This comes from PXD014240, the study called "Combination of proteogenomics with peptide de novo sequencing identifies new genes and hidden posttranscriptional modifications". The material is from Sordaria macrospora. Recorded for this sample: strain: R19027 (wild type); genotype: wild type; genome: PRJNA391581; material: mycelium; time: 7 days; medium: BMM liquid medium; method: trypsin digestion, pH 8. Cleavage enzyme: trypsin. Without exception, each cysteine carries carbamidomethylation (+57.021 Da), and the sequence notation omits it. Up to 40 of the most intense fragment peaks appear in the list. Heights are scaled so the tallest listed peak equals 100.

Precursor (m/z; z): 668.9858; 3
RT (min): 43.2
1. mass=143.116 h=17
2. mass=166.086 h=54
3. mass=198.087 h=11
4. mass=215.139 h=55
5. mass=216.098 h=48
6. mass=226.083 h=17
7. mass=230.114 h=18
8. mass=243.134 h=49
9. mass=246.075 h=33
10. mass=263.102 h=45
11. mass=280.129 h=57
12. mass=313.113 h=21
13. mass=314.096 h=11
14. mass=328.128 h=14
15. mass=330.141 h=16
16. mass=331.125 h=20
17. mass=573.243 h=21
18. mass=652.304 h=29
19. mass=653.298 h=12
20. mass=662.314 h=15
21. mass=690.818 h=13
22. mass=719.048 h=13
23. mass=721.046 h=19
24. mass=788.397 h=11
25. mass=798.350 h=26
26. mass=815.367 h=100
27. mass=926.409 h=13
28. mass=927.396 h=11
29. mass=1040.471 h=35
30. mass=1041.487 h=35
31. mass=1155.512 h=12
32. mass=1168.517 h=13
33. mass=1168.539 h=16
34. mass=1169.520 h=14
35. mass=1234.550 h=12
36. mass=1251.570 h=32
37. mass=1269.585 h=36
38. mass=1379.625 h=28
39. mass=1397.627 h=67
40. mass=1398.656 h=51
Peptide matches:
1) IENSAHYPQQTAGISQNF: 99%
Modified residues: none
Formula: C87H129N25O30
Share of listed intensity explained: 61%
Backbone bonds with an ion: 8 of 17
Protein match: Uncharacterized protein (SMACR_06721, A0A8S8ZR59)
Location: 400-417
Taxon: Sordaria macrospora
Residues the ladder does not order: I1-E2, N3-H6, P8-Q9, A12-Q16
Matched peaks: 166.086 y1 | 198.087 int. SQ-H2O | 215.139 a2 | 216.098 int. SQ | 230.114 int. QT | 243.134 b2 | 263.102 y2-NH3 | 280.129 y2 | 313.113 int. ENS-H2O | 330.141 int. SQN | 331.125 int. ENS | 652.304 b6 | 690.818 b13-NH3^2 | 815.367 b7 | 1040.471 b9 | 1168.539 b10 | 1251.570 b11-H2O | 1269.585 b11 | 1379.625 b13-H2O